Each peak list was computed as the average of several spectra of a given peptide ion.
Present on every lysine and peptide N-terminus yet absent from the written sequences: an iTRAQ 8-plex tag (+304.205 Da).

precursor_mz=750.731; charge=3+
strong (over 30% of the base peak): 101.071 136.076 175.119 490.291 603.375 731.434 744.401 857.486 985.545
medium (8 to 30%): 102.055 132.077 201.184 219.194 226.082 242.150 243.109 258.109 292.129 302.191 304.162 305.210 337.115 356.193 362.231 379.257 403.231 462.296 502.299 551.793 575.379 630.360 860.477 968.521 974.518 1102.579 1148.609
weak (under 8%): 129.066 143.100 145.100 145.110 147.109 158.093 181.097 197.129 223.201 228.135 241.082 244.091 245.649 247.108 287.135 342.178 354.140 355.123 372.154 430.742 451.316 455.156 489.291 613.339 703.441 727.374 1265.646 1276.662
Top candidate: GQIQENQYQLNQVVER
Confidence: very strong
Modifications: only the fixed ones
Formula: C89[13C]7H156N29[15N]O32
Monoisotopic mass: 2249.1707 Da
Species: Escherichia coli
Residues whose order the peaks leave open: none
Ions assigned: immonium Q at 101.071; immonium E at 102.055; immonium Y at 136.076; y1-NH3 at 158.093; y1 at 175.119; internal-EN-H2O at 226.082; internal-LN at 228.135; internal-QI at 242.150; internal-NQ at 243.109; internal-EN at 244.091; internal-QE at 258.109; y2-NH3 at 287.135; internal-QY at 292.129; y2 at 304.162; cleaved tag at 305.210; internal-NQV at 342.178; internal-QEN-H2O at 354.140; internal-QLN at 356.193; b1 at 362.231; internal-QEN at 372.154; y3 at 403.231; a2 at 462.296; b2 at 490.291; y4 at 502.299; a3 at 575.379; b3 at 603.375; y5 at 630.360; a4 at 703.441; y6-NH3 at 727.374; b4 at 731.434; y6 at 744.401; y7 at 857.486; b5 at 860.477; y8-NH3 at 968.521; b6 at 974.518; y8 at 985.545; b7 at 1102.579; y9 at 1148.609; b8 at 1265.646; y10 at 1276.662

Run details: Sample source (organism): Escherichia coli. Peptides were fragmented with HCD.